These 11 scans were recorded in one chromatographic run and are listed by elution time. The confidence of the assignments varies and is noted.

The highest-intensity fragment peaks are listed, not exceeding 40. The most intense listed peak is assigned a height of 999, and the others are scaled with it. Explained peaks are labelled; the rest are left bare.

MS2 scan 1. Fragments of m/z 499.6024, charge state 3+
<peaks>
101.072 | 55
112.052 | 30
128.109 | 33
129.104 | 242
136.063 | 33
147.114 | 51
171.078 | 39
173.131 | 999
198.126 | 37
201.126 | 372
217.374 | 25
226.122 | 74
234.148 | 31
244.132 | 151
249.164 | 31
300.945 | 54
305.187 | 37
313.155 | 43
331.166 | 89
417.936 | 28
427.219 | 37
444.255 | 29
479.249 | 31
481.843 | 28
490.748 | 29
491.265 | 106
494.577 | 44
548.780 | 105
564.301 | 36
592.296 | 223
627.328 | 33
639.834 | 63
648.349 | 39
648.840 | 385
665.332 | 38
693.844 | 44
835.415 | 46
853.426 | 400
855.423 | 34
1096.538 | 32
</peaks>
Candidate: none found

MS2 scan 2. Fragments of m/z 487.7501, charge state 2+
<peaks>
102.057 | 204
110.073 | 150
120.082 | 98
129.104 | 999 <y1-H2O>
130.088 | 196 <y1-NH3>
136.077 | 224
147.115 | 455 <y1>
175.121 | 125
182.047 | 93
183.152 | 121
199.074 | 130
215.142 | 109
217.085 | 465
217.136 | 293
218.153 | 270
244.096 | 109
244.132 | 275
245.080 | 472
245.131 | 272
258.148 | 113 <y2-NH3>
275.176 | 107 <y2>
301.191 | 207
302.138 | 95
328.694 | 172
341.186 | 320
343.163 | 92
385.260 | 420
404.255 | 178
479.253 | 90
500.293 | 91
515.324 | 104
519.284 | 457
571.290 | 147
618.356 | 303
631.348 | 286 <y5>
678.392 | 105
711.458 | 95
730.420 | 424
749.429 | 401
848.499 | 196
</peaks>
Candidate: DVENELQK
Certainty: 0.45
Lower-ranked matches: DEVNELQK, probability 0.15
Two adjacent residues could be the other way round.

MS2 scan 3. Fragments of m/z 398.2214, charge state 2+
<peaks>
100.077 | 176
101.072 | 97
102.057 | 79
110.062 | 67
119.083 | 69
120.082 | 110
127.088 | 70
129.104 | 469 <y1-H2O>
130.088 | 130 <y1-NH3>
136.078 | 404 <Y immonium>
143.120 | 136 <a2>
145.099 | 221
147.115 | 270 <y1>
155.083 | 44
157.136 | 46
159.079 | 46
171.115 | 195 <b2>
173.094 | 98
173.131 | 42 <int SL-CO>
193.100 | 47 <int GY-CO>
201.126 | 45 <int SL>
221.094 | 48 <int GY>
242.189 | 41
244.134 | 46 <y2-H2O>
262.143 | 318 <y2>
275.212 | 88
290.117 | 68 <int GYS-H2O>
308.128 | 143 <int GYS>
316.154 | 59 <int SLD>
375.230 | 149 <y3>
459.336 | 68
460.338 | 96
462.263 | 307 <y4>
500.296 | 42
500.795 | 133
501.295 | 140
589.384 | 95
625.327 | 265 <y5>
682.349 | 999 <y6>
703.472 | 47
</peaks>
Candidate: LGYSLDK
Certainty: 0.98

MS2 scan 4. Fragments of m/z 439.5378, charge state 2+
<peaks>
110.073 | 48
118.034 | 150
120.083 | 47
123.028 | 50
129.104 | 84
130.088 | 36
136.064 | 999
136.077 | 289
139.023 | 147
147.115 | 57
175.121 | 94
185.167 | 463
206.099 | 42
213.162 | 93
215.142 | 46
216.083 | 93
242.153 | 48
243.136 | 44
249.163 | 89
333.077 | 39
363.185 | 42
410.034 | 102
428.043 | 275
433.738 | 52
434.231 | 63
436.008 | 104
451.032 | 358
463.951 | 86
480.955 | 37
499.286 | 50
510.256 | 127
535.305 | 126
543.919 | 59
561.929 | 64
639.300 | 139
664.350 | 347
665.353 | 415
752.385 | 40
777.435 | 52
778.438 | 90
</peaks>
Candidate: no peptide assigned

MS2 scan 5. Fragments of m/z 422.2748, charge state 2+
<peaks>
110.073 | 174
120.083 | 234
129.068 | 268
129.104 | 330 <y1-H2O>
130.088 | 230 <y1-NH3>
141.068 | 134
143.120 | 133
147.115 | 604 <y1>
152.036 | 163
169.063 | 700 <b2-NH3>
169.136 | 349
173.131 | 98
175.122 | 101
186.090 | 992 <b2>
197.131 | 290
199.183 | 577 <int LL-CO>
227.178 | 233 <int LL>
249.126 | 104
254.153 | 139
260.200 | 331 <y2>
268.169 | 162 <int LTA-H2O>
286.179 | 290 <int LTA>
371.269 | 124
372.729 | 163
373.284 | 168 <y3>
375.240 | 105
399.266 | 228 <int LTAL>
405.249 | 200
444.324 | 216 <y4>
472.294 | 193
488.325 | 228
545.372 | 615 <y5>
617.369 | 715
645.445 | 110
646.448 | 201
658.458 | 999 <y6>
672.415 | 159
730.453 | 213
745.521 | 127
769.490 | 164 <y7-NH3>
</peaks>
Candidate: GQLTALLK
Certainty: 0.98

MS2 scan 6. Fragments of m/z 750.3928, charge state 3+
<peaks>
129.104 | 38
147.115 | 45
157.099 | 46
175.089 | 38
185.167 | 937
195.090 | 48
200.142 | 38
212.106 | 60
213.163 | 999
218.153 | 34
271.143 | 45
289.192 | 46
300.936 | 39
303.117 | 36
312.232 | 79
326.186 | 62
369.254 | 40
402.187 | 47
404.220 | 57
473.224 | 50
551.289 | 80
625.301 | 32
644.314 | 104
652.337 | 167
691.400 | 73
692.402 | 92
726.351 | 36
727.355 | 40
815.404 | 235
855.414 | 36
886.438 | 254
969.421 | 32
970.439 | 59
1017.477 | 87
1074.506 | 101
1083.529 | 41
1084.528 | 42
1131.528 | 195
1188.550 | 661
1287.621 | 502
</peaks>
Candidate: unassigned

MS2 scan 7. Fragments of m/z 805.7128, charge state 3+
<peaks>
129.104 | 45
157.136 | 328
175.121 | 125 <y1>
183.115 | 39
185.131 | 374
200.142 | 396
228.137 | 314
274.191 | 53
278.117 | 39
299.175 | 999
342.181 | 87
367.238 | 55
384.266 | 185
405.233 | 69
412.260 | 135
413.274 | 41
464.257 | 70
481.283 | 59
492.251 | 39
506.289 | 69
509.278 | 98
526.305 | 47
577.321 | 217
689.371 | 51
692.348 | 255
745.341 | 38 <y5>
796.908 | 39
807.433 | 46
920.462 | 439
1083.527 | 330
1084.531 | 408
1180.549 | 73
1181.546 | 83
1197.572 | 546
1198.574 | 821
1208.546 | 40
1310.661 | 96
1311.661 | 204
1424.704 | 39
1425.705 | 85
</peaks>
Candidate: LKAPGNMNDLMNNGAEYMEFR
Certainty: 0.30

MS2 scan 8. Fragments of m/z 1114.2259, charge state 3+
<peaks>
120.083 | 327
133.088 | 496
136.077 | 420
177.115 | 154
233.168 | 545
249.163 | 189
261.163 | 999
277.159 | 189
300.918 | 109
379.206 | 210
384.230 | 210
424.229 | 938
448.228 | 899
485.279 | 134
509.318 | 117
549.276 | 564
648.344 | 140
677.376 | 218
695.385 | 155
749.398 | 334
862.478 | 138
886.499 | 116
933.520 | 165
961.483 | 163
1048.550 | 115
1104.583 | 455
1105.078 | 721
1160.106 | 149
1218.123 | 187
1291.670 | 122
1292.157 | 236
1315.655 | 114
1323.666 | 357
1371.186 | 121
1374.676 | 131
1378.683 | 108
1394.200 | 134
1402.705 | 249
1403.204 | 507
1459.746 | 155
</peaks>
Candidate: no confident match

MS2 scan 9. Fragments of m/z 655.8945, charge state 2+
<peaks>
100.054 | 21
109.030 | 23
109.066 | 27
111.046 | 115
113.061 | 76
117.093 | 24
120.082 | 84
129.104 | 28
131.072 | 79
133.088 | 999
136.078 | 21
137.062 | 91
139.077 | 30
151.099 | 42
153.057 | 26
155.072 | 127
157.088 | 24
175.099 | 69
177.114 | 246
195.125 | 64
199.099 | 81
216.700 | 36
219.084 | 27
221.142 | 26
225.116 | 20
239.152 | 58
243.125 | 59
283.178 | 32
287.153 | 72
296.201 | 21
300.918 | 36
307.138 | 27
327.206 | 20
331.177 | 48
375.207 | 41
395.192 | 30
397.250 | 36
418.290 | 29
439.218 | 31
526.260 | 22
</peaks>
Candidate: unidentified

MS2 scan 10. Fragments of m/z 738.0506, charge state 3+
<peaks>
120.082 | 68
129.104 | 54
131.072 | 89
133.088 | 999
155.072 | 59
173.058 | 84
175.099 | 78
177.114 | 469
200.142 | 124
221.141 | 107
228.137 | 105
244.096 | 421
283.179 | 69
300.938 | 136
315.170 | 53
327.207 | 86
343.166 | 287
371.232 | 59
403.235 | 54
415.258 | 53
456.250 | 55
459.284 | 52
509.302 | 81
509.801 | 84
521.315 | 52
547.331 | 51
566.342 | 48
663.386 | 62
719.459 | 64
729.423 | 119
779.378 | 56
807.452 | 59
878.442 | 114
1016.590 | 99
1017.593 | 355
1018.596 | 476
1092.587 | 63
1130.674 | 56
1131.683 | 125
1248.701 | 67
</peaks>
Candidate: no peptide assigned

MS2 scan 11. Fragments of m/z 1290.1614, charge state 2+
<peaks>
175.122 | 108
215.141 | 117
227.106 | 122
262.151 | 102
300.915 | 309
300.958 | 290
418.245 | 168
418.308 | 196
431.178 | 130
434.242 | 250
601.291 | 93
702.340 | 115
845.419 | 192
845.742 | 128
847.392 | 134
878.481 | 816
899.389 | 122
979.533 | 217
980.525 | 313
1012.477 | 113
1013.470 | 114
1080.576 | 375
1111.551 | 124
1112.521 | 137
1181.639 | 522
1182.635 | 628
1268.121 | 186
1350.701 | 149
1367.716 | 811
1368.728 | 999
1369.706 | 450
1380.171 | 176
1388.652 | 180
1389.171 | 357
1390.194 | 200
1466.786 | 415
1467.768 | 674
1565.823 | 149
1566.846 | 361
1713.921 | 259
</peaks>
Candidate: not identified

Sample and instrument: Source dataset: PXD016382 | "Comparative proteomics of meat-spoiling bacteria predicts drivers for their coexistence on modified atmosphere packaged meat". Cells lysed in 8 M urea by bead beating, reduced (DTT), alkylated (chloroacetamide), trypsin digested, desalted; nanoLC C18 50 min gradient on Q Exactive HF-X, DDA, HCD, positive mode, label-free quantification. Experimental condition: material: bacterial cells; medium: meat simulation medium; time: exponential growth phase. Digest: trypsin. Instrument = Q Exactive HF-X; fragmentation = HCD.